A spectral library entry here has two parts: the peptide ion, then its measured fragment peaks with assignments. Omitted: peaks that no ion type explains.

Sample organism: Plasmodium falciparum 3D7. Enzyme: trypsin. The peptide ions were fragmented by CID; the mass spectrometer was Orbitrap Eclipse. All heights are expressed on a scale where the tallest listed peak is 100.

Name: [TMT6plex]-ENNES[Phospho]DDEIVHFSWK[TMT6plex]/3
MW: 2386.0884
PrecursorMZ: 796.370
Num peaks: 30
285.135 7 internal HF
376.276 22 y1
458.256 7 y5-H2O++
467.261 37 y5++
516.795 11 y6++
562.356 41 y2
573.337 9 y7++
628.854 8 y8-H2O++
637.859 20 y8++
649.388 100 y3
695.373 19 y9++
747.340 52 b11-H3PO4++
752.886 8 y10++
778.444 8 y4-H2O
785.363 7 b5-H3PO4
820.874 31 b12-H3PO4++
864.390 17 b13-H3PO4++
869.862 16 b12++
900.391 13 b6-H3PO4
904.374 8 b13-H2O++
933.515 45 y5
998.371 8 b6
1015.419 17 b7-H3PO4
1032.584 10 y6
1113.396 9 b7
1144.460 22 b8-H3PO4
1242.438 15 b8
1257.545 22 b9-H3PO4
1356.613 56 b10-H3PO4
1454.590 16 b10
Certainty: 0.99